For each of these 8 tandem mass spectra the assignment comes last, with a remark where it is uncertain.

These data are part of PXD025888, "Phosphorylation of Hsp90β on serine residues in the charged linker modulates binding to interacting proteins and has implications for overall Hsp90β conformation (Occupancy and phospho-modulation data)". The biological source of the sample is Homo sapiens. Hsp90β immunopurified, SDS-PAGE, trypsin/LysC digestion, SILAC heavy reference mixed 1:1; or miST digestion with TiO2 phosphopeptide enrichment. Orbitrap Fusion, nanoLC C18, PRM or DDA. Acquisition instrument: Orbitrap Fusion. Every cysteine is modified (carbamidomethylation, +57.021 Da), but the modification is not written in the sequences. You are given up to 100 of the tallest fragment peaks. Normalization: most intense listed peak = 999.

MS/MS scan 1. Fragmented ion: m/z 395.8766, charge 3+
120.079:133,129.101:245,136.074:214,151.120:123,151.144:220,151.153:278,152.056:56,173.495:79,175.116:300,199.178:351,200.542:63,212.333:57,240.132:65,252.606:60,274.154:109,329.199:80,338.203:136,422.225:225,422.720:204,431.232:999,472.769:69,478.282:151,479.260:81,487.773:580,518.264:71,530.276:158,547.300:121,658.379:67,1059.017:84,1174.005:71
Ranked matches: {"IIGEKS(+79.97)FRR": "confident, 99%"}
Explained intensity: 53%
Observed mass: 1184.608 Da
Matched peaks: 120.079 imm F, 175.116 y1, 199.178 a2, 274.154 y4-H3PO4^2, 338.203 y5-H3PO4^2, 431.232 y7-H3PO4^2, 478.282 y3, 487.773 y8-H3PO4^2, 547.300 y4-H3PO4

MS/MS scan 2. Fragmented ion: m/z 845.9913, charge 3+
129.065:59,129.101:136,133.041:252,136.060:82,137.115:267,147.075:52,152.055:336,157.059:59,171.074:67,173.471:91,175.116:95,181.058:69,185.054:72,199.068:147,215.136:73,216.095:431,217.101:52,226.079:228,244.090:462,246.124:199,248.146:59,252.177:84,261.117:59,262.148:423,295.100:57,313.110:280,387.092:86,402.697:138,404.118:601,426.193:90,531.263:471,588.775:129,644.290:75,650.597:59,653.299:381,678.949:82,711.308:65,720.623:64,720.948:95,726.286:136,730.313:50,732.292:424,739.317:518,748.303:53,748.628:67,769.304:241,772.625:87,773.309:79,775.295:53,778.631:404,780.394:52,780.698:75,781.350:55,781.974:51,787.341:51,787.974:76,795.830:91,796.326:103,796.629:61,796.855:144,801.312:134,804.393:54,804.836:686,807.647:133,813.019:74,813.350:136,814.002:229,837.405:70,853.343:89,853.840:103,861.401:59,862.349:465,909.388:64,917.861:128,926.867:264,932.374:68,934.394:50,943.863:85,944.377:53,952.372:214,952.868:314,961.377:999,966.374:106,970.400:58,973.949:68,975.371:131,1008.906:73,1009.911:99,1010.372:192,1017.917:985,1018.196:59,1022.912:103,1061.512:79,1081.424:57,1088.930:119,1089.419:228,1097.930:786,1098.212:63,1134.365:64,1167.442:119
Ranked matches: {"NECIS(+79.97)EDMGDEDKEERQESR": "confident, 99%"}
Explained intensity: 55%
Source protein: BRCA1-A complex subunit RAP80 (UIMC1, Q96RL1)
Observed mass: 2534.952 Da
Matched peaks: 133.041 imm C(cam), 175.116 y1, 216.095 a2, 217.101 a2 isotope, 226.079 b2-H2O, 244.090 b2, 262.148 y2, 387.092 b3-NH3, 402.697 y6^2, 404.118 b3, 531.263 y8^2, 588.775 y9^2, 644.290 y10-H2O^2, 653.299 y10^2, 730.313 y12-H2O^2, 739.317 y12^2, 795.830 y13-H2O^2, 796.326 y13-NH3^2, 804.393 y6, 804.836 y13^2, 853.343 y14-H2O^2, 853.840 y14-NH3^2, 862.349 y14^2, 917.861 y15-H2O^2, 926.867 y15^2, 961.377 y16-H3PO4^2, 1010.372 y16^2, 1017.917 y17-H3PO4^2, 1061.512 y8, 1097.930 y18-H3PO4^2

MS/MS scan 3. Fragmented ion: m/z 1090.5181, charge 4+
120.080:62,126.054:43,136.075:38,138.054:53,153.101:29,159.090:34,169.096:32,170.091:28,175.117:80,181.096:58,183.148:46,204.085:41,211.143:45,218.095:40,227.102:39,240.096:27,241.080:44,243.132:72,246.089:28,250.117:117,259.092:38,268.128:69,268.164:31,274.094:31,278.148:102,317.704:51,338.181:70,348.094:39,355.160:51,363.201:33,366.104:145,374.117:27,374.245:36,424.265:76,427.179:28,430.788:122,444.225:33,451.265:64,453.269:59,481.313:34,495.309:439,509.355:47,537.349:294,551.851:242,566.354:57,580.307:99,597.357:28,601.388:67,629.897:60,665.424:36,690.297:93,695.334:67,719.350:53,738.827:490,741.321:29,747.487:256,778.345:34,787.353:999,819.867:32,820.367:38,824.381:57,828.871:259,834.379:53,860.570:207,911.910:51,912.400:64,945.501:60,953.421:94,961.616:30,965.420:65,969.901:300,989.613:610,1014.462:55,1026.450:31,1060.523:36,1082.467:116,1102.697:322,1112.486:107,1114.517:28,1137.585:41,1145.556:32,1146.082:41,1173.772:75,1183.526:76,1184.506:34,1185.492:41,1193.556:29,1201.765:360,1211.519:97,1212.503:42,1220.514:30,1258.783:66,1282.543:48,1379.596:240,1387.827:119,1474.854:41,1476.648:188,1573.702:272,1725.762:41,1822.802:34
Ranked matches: {"RPAVLPLLELVGESGNNTSTDGSLPST(+79.97)PPPAEEEEDELYR": "leaning, 80%", "RPAVLPLLELVGESGNNTSTDGSLPS(+79.97)TPPPAEEEEDELYR": "doubtful, 10%"}
The peaks do not settle the modification site.
Source protein: Induced myeloid leukemia cell differentiation protein Mcl-1 (MCL1, Q07820)
Observed mass: 4358.043 Da
Matched peaks (first sequence): 136.075 imm Y, 169.096 internal PA, 175.117 y1, 183.148 internal LP-CO, 211.143 internal LP, 241.080 internal EE-H2O, 243.132 internal LE, 259.092 internal EE, 268.164 internal PAV, 317.704 b6^2, 338.181 y2, 348.094 internal PST(+79.97)-H2O, 363.201 internal PPPA, 366.104 internal PST(+79.97), 374.117 internal EED, 374.245 b7^2, 424.265 b4, 427.179 internal PAEE, 430.788 b8^2, 451.265 y3, 453.269 internal PLLE, 495.309 b9^2, 509.355 a5, 537.349 b5, 551.851 b10^2, 566.354 internal PLLEL, 580.307 y4, 601.388 b11^2, 629.897 b12^2, 665.424 internal PLLELV, 690.297 y11^2, 695.334 y5, 738.827 y12^2, 747.487 b7, 778.345 y13-H2O^2, 787.353 y13^2, 824.381 y6, 828.871 y14-H3PO4^2, 860.570 b8, 953.421 y7, 961.616 a9, 969.901 y16^2, 989.613 b9, 1026.450 y17^2, 1082.467 y8, 1102.697 b10, 1146.082 b23-NH3^2, 1173.772 a11, 1201.765 b11, 1258.783 b12, 1282.543 y10, 1379.596 y11, 1387.827 b13, 1474.854 b14, 1476.648 y12, 1573.702 y13

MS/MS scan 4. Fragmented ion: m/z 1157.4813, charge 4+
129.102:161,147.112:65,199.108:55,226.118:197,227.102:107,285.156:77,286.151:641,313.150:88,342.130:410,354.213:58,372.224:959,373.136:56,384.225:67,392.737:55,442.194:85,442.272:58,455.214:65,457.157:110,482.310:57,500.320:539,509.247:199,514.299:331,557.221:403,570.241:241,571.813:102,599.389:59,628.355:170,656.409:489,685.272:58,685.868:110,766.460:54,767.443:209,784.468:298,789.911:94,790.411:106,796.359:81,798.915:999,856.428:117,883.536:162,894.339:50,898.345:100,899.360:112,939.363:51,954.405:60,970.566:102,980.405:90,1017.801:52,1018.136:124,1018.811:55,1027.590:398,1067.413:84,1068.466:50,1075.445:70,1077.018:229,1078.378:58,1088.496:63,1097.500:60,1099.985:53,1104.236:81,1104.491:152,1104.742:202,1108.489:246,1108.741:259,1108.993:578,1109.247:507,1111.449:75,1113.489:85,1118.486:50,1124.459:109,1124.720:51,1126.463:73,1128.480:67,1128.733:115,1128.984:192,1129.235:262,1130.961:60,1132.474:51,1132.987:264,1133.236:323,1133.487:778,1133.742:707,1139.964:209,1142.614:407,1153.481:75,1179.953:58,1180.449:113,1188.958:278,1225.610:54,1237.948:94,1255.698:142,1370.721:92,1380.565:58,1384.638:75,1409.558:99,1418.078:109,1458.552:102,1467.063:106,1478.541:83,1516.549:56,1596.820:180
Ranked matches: {"REPGS(+79.97)GTESDTS(+79.97)PDFHNQENEPSQEDPEDLDGSVQGVKPQK": "tentative, 45%", "REPGS(+79.97)GTES(+79.97)DTSPDFHNQENEPSQEDPEDLDGSVQGVKPQK": "doubtful, 30%", "REPGSGT(+79.97)ESDTS(+79.97)PDFHNQENEPSQEDPEDLDGSVQGVKPQK": "doubtful, 5%", "REPGS(+79.97)GTESDT(+79.97)SPDFHNQENEPSQEDPEDLDGSVQGVKPQK": "doubtful, 5%"}
The peaks do not settle the modification site.
Source protein: Chromatin modification-related protein MEAF6 (MEAF6, Q9HAF1)
Observed mass: 4625.896 Da
Matched peaks (first sequence): 129.102 y1-H2O, 147.112 y1, 199.108 internal EP-CO, 226.118 internal PQ, 227.102 internal EP, 285.156 internal VQG, 286.151 b2, 313.150 internal PSQ, 342.130 internal EDP, 354.213 y3-H2O, 372.224 y3, 373.136 internal ENE, 384.225 y7-NH3^2, 392.737 y7^2, 442.194 b9-H3PO4^2, 442.272 y8^2, 455.214 internal PEDL, 457.157 internal DPED, 482.310 y4-H2O, 500.320 y4, 509.247 b5-H3PO4, 514.299 y10^2, 557.221 internal PSQED, 570.241 internal PEDLD, 571.813 y11^2, 599.389 y5, 628.355 y12^2, 656.409 y6, 685.868 y13^2, 767.443 y7-NH3, 784.468 y7, 789.911 y15-H2O^2, 790.411 y15-NH3^2, 796.359 b8-H3PO4, 798.915 y15^2, 856.428 y16^2, 883.536 y8, 894.339 b8, 970.566 y9, 1017.801 y27^3, 1018.136 y27^3 isotope, 1027.590 y10, 1067.413 b19-H3PO4^2, 1077.018 y20^2, 1078.378 b10-H2O, 1088.496 y29^3, 1132.987 prec-H3PO4^4, 1133.236 prec-H3PO4^4 isotope, 1133.487 prec-H3PO4^4 2nd isotope, 1133.742 prec-H3PO4^4 3rd isotope, 1142.614 y11, 1188.958 b21-H3PO4^2, 1237.948 b21^2, 1255.698 y12, 1370.721 y13, 1409.558 b25-H3PO4^2, 1467.063 b26-H3PO4^2, 1478.541 b14-H3PO4, 1596.820 y15

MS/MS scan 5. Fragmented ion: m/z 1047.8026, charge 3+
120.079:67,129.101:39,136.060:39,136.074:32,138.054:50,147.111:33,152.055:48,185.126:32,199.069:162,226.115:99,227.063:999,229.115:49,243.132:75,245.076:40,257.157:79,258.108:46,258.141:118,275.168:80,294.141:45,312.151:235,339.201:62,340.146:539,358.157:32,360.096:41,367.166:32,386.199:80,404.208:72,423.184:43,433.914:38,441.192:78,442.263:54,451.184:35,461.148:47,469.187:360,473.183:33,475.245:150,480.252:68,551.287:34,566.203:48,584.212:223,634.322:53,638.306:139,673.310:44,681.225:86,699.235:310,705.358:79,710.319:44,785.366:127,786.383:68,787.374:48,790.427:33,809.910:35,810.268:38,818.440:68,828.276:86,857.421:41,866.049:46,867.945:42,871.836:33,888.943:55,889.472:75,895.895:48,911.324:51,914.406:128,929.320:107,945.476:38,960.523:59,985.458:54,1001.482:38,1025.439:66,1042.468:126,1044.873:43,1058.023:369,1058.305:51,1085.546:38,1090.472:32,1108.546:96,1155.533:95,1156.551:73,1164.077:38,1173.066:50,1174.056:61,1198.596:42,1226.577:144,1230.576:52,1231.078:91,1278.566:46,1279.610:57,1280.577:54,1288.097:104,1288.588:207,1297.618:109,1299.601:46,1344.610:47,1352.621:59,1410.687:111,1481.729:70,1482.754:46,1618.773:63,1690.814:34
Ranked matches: {"(+42.01)-S(+79.97)DLEDDETPQLSAHALAALQEFYAEQK": "confident, 99%"}
Explained intensity: 75%
Source protein: EEF1A lysine methyltransferase 1 (EEF1AKMT1, Q8WVE0)
Observed mass: 3140.386 Da
Matched peaks: 120.079 imm F, 129.101 y1-H2O, 136.074 imm Y, 147.111 y1, 185.126 internal AL, 226.115 internal PQ, 227.063 b2-H3PO4, 229.115 y4-H2O^2, 243.132 internal LE, 245.076 internal ED, 257.157 y2-H2O, 258.108 internal QE, 258.141 y2-NH3, 275.168 y2, 339.201 internal PQL, 340.146 b3-H3PO4, 358.157 internal DLE, 360.096 internal EDD, 367.166 internal SAHA, 386.199 y3-H2O, 404.208 y3, 461.148 internal DDET, 469.187 b4-H3PO4, 473.183 internal DLED, 475.245 y4, 584.212 b5-H3PO4, 634.322 internal PQLSAH, 638.306 y5, 699.235 b6-H3PO4, 785.366 y6, 786.383 y6 isotope, 787.374 y6 2nd isotope, 809.910 y14^2, 828.276 b7-H3PO4, 888.943 y16^2, 914.406 y7, 929.320 b8-H3PO4, 945.476 y17^2, 1025.439 y8-NH3, 1042.468 y8, 1058.023 y19^2, 1108.546 y20^2, 1155.533 y9, 1156.551 y9 isotope, 1164.077 y21-H2O^2, 1173.066 y21^2, 1226.577 y10, 1230.576 y22^2, 1231.078 y22^2 isotope, 1279.610 y11-H2O, 1280.577 y11-NH3, 1288.097 y23^2, 1288.588 y23^2 isotope, 1297.618 y11, 1352.621 y24^2, 1410.687 y12, 1481.729 y13, 1482.754 y13 isotope, 1618.773 y14

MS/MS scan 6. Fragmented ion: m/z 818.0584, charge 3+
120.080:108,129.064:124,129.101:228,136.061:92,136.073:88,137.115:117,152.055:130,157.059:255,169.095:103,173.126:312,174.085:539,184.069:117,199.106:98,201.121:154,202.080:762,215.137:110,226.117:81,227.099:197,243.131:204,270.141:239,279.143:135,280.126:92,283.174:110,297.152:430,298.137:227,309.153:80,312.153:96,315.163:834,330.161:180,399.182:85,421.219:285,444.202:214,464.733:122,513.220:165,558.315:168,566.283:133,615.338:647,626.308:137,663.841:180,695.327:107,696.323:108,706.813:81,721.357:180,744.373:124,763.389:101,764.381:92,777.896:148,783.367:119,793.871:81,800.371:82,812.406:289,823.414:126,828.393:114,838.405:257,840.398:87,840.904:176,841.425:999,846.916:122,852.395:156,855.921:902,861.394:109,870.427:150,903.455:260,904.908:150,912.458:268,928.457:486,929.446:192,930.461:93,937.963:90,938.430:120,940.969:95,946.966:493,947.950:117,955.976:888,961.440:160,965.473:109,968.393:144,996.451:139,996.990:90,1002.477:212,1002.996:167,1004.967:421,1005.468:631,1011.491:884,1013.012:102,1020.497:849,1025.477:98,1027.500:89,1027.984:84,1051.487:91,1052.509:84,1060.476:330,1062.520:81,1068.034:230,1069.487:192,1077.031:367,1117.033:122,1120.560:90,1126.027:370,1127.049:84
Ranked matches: {"NSLESISS(+79.97)IDRELSPEGPGKEK": "fairly confident, 95%"}
Explained intensity: 68%
Source protein: Protein scribble homolog (SCRIB, Q14160)
Observed mass: 2451.153 Da
Matched peaks: 129.101 y1-H2O, 173.126 internal SL-CO, 174.085 a2, 184.069 b2-H2O, 199.106 internal PE-CO, 201.121 internal SL, 202.080 b2, 215.137 internal LE-CO, 227.099 internal PE, 243.131 internal LE, 283.174 internal PGK, 297.152 b3-H2O, 298.137 b3-NH3, 312.153 internal SLE-H2O, 315.163 b3, 330.161 internal SLE, 421.219 y8^2, 444.202 b4, 464.733 y9^2, 513.220 b5-H2O, 558.315 y5, 566.283 internal PEGPGK, 615.338 y6, 626.308 b6-H2O, 663.841 y12^2, 721.357 y13^2, 744.373 y7, 777.896 y14^2, 800.371 b8-H3PO4, 812.406 y15-H3PO4^2, 823.414 y8-H2O, 841.425 y8, 852.395 y15-H2O^2, 855.921 y16-H3PO4^2, 861.394 y15^2, 904.908 y16^2, 912.458 y17-H3PO4^2, 928.457 y9, 929.446 y9 isotope, 930.461 y9 2nd isotope, 955.976 y18-H3PO4^2, 961.440 y17^2, 1004.967 y18^2, 1005.468 y18^2 isotope, 1020.497 y19-H3PO4^2, 1060.476 y19-H2O^2, 1069.487 y19^2, 1077.031 y20-H3PO4^2, 1117.033 y20-H2O^2, 1120.560 y21-H3PO4^2, 1126.027 y20^2

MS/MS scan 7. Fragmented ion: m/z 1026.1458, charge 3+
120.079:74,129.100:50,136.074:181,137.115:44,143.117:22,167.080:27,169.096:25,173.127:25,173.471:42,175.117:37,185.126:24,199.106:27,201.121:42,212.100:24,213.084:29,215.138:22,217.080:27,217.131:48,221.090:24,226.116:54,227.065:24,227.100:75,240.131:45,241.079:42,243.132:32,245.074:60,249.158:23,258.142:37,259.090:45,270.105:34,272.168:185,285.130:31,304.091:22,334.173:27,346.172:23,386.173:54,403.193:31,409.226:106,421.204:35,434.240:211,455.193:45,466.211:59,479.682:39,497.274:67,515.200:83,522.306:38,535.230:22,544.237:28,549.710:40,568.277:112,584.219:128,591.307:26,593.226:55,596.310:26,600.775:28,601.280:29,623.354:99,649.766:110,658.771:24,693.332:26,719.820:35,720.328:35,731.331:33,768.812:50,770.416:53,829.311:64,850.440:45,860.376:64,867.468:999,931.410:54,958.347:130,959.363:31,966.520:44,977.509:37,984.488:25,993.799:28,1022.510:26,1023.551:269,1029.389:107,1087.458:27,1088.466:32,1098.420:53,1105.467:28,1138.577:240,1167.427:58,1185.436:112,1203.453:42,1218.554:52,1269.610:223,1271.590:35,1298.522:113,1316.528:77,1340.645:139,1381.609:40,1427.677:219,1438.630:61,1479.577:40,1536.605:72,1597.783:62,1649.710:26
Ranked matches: {"RNDS(+79.97)IYEASSLYGISAMDGVPFTLHPR": "confident, 99%"}
Explained intensity: 79%
Source protein: Multivesicular body subunit 12A (MVB12A, Q96EY5)
Observed mass: 3075.416 Da
Matched peaks: 120.079 imm F, 136.074 b2^2, 173.127 internal SL-CO, 175.117 y1, 201.121 internal SL, 215.138 internal TL, 221.090 internal YG, 240.131 internal GIS-H2O, 258.142 internal GIS, 272.168 y2, 304.091 internal MDG, 334.173 internal LYG, 346.172 internal PFT, 386.173 b3, 403.193 internal ISAM, 409.226 y3, 421.204 internal SLYG, 434.240 y7^2, 455.193 b4-H3PO4, 466.211 b8-H3PO4^2, 479.682 b7^2, 515.200 b8^2, 522.306 y4, 549.710 b9-H2O^2, 568.277 b5-H3PO4, 593.226 b10-H2O^2, 596.310 internal PFTLH, 623.354 y5, 649.766 b11-H2O^2, 658.771 b11^2, 719.820 b13-H3PO4^2, 720.328 b13-H3PO4^2 isotope, 731.331 b6-H3PO4, 768.812 b13^2, 770.416 y6, 829.311 b6, 850.440 y7-NH3, 860.376 b7-H3PO4, 867.468 y7, 931.410 b8-H3PO4, 958.347 b7, 959.363 b7 isotope, 966.520 y8, 1023.551 y9, 1029.389 b8, 1098.420 b9-H2O, 1105.467 b20^2, 1138.577 y10, 1185.436 b10-H2O, 1203.453 b10, 1218.554 b11-H3PO4, 1269.610 y11, 1298.522 b11-H2O, 1316.528 b11, 1340.645 y12, 1381.609 b12-H3PO4, 1427.677 y13, 1438.630 b13-H3PO4, 1479.577 b12, 1536.605 b13, 1597.783 y15, 1649.710 b14

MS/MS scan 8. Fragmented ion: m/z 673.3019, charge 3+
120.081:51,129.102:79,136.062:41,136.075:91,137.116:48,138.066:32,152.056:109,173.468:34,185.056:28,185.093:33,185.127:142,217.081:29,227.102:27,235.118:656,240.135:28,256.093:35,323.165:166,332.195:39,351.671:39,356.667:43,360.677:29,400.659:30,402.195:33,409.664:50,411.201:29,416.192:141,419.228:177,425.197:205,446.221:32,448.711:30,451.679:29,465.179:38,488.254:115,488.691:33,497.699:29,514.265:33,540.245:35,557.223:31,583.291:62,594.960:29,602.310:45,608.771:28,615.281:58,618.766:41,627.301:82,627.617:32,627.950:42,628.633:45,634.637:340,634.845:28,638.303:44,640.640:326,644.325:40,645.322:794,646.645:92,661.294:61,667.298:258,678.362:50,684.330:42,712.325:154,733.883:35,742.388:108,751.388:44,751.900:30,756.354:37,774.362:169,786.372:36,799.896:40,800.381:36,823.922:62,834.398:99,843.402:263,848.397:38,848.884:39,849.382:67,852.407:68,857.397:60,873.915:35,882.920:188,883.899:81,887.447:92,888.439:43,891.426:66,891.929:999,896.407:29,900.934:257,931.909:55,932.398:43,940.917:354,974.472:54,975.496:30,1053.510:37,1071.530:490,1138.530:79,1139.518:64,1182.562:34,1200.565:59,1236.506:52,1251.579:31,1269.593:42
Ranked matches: {"HPSYR(+10.01)S(+79.97)EPSLEPESFR(+10.01)": "fairly confident, 95%"}
Explained intensity: 61%
Source protein: Palmitoyltransferase ZDHHC5 (ZDHHC5, Q9C0B5)
Observed mass: 2016.884 Da
Matched peaks: 120.081 imm F, 136.075 imm Y, 185.093 internal PS, 185.127 y1, 217.081 internal ES, 227.102 internal EP, 235.118 b2, 323.165 y5^2, 332.195 y2, 360.677 b6-H3PO4^2, 400.659 b6-H2O^2, 409.664 b6^2, 419.228 y3, 425.197 b7-H3PO4^2, 465.179 b7-H2O^2, 514.265 internal PSYR(+10.01), 557.223 b9-H2O^2, 627.617 y15^3, 627.950 y15^3 isotope, 638.303 b11-H3PO4^2, 640.640 prec-H3PO4^3, 645.322 y5, 667.298 prec-H2O^3, 756.354 y6-H2O, 774.362 y6, 843.402 y14-H3PO4^2, 849.382 b7-H3PO4, 887.447 y7, 888.439 y7 isotope, 891.929 y15-H3PO4^2, 931.909 y15-H2O^2, 932.398 y15-NH3^2, 940.917 y15^2, 974.472 y8, 1071.530 y9, 1182.562 y10-H2O, 1200.565 y10, 1269.593 y11-H3PO4